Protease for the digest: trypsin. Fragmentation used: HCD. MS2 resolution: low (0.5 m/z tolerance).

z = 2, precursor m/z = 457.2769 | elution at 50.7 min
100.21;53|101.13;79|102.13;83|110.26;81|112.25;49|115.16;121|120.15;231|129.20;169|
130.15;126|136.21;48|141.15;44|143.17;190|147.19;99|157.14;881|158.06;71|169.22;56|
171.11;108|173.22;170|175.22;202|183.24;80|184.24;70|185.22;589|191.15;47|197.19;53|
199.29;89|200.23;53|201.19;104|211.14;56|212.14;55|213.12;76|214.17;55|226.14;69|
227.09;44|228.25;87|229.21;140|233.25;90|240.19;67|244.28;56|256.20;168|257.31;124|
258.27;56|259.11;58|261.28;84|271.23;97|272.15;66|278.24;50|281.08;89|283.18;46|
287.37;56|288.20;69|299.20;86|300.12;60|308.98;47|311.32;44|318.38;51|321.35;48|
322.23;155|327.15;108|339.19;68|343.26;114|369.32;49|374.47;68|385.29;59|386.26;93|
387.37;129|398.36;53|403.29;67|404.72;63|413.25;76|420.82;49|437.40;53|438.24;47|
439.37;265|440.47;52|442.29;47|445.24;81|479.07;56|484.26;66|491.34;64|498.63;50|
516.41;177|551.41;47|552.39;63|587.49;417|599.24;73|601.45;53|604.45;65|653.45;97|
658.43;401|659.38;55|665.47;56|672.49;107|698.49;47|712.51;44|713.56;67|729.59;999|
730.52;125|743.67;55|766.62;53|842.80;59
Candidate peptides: {"ALAAAEVLR": "99%"}
Molecular formula: C40H72N12O12; Calculated monoisotopic mass: 912.5393 Da; Precursor mass error: -0.0 ppm; Bond coverage: 7 of 8; Order not fixed by the main ion series: A1-L2
Marked peaks:
157.14	a2 or y1-H2O
175.22	y1
185.22	b2
228.25	a3
256.20	b3
271.23	y2-NH3
288.20	y2
327.15	b4
369.32	y3-H2O
387.37	y3
398.36	b5
516.41	y4
587.49	y5
658.43	y6
659.38	y6 iso1
712.51	y7-NH3
729.59	y7
730.52	y7 iso1